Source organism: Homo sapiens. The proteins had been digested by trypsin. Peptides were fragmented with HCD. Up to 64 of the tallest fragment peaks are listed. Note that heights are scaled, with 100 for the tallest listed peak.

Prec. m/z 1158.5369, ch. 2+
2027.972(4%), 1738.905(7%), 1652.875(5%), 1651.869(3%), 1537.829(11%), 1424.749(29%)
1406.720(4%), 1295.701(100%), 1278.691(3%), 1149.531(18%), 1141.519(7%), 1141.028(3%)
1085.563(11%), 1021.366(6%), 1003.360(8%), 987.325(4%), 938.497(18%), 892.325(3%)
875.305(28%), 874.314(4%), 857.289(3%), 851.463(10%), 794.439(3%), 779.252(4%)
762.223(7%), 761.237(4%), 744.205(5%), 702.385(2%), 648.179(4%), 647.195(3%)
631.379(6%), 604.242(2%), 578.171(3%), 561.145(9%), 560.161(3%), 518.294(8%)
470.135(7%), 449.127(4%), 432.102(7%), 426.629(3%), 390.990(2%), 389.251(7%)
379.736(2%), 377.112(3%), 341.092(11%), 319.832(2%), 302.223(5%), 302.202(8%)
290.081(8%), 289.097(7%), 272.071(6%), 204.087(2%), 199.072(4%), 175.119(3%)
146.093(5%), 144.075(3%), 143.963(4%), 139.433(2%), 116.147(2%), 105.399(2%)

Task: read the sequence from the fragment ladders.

Precursor m/z = 1158.5369, charge = 2+, neutral mass = 2315.059 Da.

Here is the y series, read from the C-terminus and starting from water plus a proton (19.018):
y1 175.119: +156.101 = R
y3 389.251: +214.132 = possibly L/I + T
y4 518.294: +129.043 = E
y5 631.379: +113.085 = L/I
y6 794.439: +163.060 = Y
y7 851.463: +57.024 = G
y8 938.497: +87.034 = S
y9 1085.563: +147.066 = F
y11 1295.701: +210.138 = possibly L/I + P
y12 1424.749: +129.048 = E
y13 1537.829: +113.080 = L/I
y14 1651.869: +114.040 = N
y15 1738.905: +87.036 = S
y17 2027.972: +289.067 = possibly C(+57.02) + E
From: last y ion; to: whole peptide (MH+); difference: 288.09 = possibly C(+57.02) + Q

b ladder from the N-terminus, baseline proton = 1.007:
b2 289.097: +288.090 = possibly C(+57.02) + Q
b3 449.127: +160.030 = C(+57.02)
b4 578.171: +129.044 = E
b6 779.252: +201.081 = possibly N + S
b7 892.325: +113.073 = L/I
b8 1021.366: +129.041 = E

These steps get as far as [288.090]C[Carbamidomethyl]ESNLE[210.138]FSGYLE[214.132]R, leaving the gaps open. Leu and Ile weigh the same, so both are written L.

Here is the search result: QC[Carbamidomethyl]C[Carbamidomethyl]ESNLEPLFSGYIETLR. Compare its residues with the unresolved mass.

The gap of 288.090 is QC[Carbamidomethyl], calculated 288.089.
The gap of 210.138 is PL, calculated 210.137.
The gap of 214.132 is TL, calculated 214.132.
Its calculated mass is 2315.056 Da, and the precursor gives 2315.059.

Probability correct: 99%
Peak assignments: y(1) at 175.119 | y(3) at 389.251 | y(4) at 518.294 | y(5) at 631.379 | y(6) at 794.439 | y(7) at 851.463 | y(8) at 938.497 | y(9) at 1085.563 | y(11) at 1295.701 | y(12) at 1424.749 | y(13) at 1537.829 | y(14) at 1651.869 | y(15) at 1738.905 | y(17) at 2027.972 | b(2) at 289.097 | b(3) at 449.127 | b(4) at 578.171 | b(6) at 779.252 | b(7) at 892.325 | b(8) at 1021.366 | b(2)-NH3 at 272.071 | b(3)-NH3 at 432.102 | b(4)-H2O at 560.161 | b(4)-NH3 at 561.145 | b(5)-H2O at 647.195 | b(5)-NH3 at 648.179 | b(6)-H2O at 761.237 | b(6)-NH3 at 762.223 | b(7)-H2O at 874.314 | b(7)-NH3 at 875.305 | b(8)-H2O at 1003.360 | prec-H2O²⁺ at 1149.531 | internal-C[Carbamidomethyl]E at 290.081 | internal-C[Carbamidomethyl]ES at 377.112 | y(14) 13C at 1652.875